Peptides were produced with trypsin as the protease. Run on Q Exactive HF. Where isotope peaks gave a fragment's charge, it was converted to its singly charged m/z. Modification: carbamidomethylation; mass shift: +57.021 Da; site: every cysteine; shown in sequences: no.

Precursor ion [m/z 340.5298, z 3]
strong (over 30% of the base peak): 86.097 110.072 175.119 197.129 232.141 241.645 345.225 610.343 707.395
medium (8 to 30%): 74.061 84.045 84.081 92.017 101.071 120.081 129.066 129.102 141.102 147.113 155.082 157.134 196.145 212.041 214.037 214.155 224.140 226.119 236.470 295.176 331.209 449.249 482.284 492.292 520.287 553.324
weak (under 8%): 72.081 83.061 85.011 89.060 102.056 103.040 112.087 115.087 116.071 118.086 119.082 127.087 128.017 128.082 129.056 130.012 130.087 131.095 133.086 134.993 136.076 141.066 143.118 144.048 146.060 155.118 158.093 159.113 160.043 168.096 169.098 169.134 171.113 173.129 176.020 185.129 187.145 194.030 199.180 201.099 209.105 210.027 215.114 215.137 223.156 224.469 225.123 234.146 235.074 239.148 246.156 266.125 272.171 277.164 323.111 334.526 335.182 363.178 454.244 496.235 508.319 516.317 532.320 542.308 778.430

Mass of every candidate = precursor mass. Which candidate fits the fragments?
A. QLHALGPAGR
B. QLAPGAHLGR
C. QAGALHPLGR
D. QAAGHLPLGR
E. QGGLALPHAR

QLAPGAHLGR (B). Matching b and y ions: 3 for A, 10 for B, 3 for C, 3 for D and 2 for E.

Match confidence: very strong
Peak assignments:
707.395,y7
610.343,y6
86.097,L/I immonium
345.225,y3
110.072,H immonium
232.141,y2
241.645,y4²⁺
175.119,y1
482.284,y4
157.134,int LA-CO
520.287,b6-H2O
295.176,b3-H2O
224.140,b2-H2O
553.324,y5
84.045,Q-NH3 immonium
155.082,int PG
236.470,y7³⁺
449.249,b5-H2O
226.119,int APG
101.071,a1
129.066,int GA
214.155,a2
141.102,int AP-CO
185.129,int LA
778.430,y8
277.164,y5²⁺
225.123,b2-NH3
112.087,R-NH3 immonium
334.526,parent-H2O³⁺
266.125,int GAH
363.178,int PGAH
215.114,y2-NH3
127.087,int PG-CO
158.093,y1-NH3
169.098,int AP
171.113,int LG
143.118,int LG-CO
209.105,int AH